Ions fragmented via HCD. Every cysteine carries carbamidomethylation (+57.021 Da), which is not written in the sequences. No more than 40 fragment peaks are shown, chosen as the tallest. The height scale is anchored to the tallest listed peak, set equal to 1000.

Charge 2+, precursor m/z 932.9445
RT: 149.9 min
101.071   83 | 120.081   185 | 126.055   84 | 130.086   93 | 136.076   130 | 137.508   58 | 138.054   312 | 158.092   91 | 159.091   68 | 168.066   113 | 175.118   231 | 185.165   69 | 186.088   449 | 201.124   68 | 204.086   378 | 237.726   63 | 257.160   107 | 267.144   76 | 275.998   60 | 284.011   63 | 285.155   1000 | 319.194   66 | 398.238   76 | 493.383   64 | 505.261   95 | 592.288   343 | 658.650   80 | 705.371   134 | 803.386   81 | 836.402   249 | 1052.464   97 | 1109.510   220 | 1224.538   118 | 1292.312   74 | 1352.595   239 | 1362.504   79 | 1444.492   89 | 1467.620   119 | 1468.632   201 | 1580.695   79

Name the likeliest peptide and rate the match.
NAVLDGADCIMLSGETAK
How sure: secure

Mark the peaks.
y3+ 319.194, y5+ 505.261, y6+ 592.288, y7+ 705.371, y8+ 836.402, y10+ 1109.510, y11+ 1224.538, y13+ 1352.595, y14+ 1467.620, y15+ 1580.695, b2+ 186.088, b3+ 285.155, b4+ 398.238, y1-NH3+ 130.086, y2-NH3+ 201.124, b3-H2O+ 267.144, a2+ 158.092, a3+ 257.160, y14+ isotope 1468.632

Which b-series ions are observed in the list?
b2, b3 and b4.

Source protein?
Pyruvate kinase PKM (PKM, P14618), residues 350 to 367 (shared; other genes: 1).

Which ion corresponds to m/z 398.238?
m/z 398.238 = b4+; the first 4 residues (NAVL), charge 1+.

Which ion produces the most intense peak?
The ion observed at m/z 285.155 is b3+. It represents the first 3 residues (NAV), charge 1+.